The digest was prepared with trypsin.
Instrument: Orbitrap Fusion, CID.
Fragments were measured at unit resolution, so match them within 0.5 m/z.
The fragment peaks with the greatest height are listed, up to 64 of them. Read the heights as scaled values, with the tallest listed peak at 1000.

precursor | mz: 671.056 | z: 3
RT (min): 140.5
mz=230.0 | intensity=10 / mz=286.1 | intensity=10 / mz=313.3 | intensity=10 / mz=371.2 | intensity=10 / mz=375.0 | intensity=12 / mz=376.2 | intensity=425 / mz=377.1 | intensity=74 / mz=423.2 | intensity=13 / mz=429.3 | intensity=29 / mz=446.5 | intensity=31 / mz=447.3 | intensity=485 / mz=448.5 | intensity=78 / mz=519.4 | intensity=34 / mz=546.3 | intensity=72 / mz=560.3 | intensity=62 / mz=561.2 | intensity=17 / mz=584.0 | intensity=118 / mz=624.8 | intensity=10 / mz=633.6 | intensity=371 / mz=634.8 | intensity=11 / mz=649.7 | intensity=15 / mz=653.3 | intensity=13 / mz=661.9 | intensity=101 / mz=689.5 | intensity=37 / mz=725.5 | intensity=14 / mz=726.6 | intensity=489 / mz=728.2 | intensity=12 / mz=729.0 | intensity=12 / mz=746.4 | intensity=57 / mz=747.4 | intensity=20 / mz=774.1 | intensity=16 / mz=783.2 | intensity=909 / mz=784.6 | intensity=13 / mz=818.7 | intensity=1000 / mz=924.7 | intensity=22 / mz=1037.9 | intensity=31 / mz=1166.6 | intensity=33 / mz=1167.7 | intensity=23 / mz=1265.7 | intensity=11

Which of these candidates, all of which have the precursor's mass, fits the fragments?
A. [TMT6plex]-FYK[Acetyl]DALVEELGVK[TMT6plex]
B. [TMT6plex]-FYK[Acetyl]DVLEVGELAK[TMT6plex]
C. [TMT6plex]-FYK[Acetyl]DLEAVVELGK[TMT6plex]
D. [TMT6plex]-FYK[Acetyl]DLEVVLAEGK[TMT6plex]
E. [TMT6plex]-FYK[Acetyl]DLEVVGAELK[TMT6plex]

B.

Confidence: 0.99
Assignments: 818.7 is b12++, 783.2 is b11++, 726.6 is b10++, 447.3 is y2, 376.2 is y1, 633.6 is b8++, 584.0 is b7++, 661.9 is b9++, 448.5 is y2 13C, 560.3 is y3, 746.4 is y5, 689.5 is y4, 519.4 is b6++, 1166.6 is b7, 429.3 is y2-H2O, 1167.7 is b7 13C, 924.7 is b5, 747.4 is y5 13C, 561.2 is y3 13C, 1265.7 is b8